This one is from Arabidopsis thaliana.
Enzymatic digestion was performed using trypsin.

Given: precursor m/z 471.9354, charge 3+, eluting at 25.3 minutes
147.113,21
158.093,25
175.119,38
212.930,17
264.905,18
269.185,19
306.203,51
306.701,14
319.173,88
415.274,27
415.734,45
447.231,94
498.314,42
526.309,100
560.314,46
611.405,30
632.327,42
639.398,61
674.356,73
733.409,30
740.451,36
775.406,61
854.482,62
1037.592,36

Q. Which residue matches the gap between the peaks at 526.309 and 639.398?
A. The interval measures 113.089 and matches leucine or isoleucine (L/I), residue mass 113.084.

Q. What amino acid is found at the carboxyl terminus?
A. Arginine (R).

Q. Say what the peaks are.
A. y1 = 175.119; y3 = 319.173; y4 = 447.231; y5 = 560.314; y6 = 674.356; y7 = 775.406; b4 = 526.309; b5 = 639.398; b7 = 854.482; y1-NH3 = 158.093; a4 = 498.314

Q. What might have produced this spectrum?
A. LRQQITNLQGSR (firm)

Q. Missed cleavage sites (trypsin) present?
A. 1 in total, after R2.

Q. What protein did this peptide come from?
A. Vacuolar protein sorting-associated protein 2 homolog 2 (VPS2.2, Q0WTY4), residues 68 to 79 (shared; other genes: 3).

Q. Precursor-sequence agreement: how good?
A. -0.3 ppm, based on a calculated m/z of 471.9355.

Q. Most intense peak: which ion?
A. The ion b4 accounts for m/z 526.309: the first 4 residues (LRQQ), charge 1+.